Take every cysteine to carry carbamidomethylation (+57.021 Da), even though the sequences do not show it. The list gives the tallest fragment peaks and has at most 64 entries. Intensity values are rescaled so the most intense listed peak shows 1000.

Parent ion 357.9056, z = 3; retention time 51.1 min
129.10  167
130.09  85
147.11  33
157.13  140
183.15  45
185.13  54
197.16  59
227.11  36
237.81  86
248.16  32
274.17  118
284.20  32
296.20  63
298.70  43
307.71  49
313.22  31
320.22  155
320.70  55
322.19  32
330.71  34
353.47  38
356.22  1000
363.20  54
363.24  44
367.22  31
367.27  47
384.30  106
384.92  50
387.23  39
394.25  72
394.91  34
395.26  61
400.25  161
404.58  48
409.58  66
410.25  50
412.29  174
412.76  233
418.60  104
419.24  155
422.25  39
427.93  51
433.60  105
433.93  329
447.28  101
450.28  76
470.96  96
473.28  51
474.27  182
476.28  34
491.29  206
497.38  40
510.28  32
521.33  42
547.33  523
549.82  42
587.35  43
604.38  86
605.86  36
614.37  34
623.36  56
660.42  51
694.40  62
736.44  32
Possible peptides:
  KLAVLPFRK (very high, 99%)
Modified residues: none
Calculated monoisotopic mass: 1070.6964 Da
Share of listed intensity explained: 24%
Bonds covered: 5 of 8
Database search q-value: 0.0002
Source protein: Cleavage and polyadenylation specificity factor subunit 1 (LOC113499249, A0A7E5W4M1)
Protein positions: 157-165
Protein's organism: Trichoplusia ni
Residues the ladder does not order: K1-A3, F7-R8
Fragment ions: y1-18 at 129.10, y1-17 at 130.09, y1 at 147.11, y4^2 at 274.17, b3-17 at 296.20, b3 at 313.22, y5^2 at 330.71, a4 at 384.30, b4-17 at 395.26, b4 at 412.29, y3 at 450.28, y4 at 547.33, y5 at 660.42

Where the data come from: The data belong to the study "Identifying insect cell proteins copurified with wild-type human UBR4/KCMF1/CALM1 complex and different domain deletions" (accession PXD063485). Origin (species): Trichoplusia ni. Conditions of this sample: strain: High Five cells; material: purified recombinant human UBR4/KCMF1/CALM1 complex with copurified insect proteins; extract: HisTrap affinity and size-exclusion purification. Digestion: trypsin. Which instrument and fragmentation? Orbitrap Exploris 480 and HCD.